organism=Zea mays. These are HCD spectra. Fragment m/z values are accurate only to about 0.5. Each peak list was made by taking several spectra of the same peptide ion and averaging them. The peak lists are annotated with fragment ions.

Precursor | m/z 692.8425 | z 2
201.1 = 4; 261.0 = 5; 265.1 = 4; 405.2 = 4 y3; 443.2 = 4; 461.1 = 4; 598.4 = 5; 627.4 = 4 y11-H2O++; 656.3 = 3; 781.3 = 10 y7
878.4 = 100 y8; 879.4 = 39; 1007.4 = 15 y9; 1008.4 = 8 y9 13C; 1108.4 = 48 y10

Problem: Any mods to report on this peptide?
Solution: None.

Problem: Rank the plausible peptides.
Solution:
* IYTEPTSSTMVR [firm]

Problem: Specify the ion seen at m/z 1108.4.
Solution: m/z 1108.4 represents y10, namely the last 10 residues (TEPTSSTMVR), charge 1+.